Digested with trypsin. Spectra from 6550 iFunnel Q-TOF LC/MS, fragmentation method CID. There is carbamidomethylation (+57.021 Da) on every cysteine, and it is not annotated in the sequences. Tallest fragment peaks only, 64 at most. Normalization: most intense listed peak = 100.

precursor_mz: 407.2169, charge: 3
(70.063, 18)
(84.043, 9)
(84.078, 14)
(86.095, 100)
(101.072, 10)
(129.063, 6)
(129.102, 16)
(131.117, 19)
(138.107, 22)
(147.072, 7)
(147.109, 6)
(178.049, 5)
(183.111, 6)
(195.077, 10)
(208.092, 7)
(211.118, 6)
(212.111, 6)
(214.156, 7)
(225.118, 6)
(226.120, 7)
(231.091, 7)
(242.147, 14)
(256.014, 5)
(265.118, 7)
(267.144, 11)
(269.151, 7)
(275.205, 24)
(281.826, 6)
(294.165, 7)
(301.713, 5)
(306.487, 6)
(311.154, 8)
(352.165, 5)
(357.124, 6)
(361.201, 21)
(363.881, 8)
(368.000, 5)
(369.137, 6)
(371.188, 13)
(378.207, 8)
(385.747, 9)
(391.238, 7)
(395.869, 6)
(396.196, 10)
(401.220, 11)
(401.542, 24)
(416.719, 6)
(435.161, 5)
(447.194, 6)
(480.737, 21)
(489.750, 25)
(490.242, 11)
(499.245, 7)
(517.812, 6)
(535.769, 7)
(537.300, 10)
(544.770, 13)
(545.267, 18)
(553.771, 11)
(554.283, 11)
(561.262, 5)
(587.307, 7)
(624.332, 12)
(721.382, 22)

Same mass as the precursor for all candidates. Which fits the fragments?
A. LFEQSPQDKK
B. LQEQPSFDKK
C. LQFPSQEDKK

Option B, LQEQPSFDKK.

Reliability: 99%
Assignments: 147.11 is y1, 275.21 is y2, 138.11 is y2++, 537.30 is y4, 269.15 is y4++, 624.33 is y5, 721.38 is y6, 361.20 is y6++, 489.75 is y8++, 553.77 is y9++, 242.15 is b2, 371.19 is b3, 499.25 is b4, 129.10 is y1-H2O, 480.74 is y8-H2O++, 544.77 is y9-H2O++, 545.27 is y9-NH3++, 225.12 is b2-NH3, 214.16 is a2, 401.54 is precursor-NH3+++, 70.06 is Imm-P, 84.04 is Imm-E-H2O, 86.10 is Imm-L/I